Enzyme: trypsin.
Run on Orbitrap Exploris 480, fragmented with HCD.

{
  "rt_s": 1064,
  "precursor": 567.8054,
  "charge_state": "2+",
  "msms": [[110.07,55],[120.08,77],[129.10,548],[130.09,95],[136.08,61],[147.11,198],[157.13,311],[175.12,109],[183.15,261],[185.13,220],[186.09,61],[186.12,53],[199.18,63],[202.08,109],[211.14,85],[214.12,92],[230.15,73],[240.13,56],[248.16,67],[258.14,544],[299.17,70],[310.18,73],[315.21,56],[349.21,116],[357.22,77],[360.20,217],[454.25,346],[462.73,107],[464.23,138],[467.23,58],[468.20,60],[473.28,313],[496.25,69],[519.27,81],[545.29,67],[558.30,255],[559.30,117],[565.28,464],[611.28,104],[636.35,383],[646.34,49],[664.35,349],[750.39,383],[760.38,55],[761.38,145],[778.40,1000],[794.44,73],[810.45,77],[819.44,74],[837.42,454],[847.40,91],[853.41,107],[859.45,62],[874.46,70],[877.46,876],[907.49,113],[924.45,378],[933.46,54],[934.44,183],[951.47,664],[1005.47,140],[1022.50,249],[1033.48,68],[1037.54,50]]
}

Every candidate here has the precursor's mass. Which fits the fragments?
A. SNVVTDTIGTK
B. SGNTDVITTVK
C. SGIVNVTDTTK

C.

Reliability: secure, 99%
Matched peaks: 778.40 [y7]; 877.46 [y8]; 129.10 [y1-H2O]; 258.14 [b3]; 565.28 [y5]; 664.35 [y6]; 147.11 [y1]; 761.38 [y7-NH3]; 464.23 [y4]; 559.30 [prec-NH3++]; 349.21 [y3]; 130.09 [y1-NH3]; 357.22 [b4]; 230.15 [a3]; 248.16 [y2]; 859.45 [y8-H2O]; 240.13 [b3-H2O]; 760.38 [y7-H2O]; 646.34 [y6-H2O]
Further peaks fit a co-eluting peptide: LANSNYLNAR, charge 2, m/z 568.30; its peaks: 175.12 [y1]; 185.13 [b2]; 299.17 [b3]; 360.20 [y3]; 473.28 [y4]; 636.35 [y5]; 750.39 [y6]; 837.42 [y7]; 951.47 [y8]; 1022.50 [y9]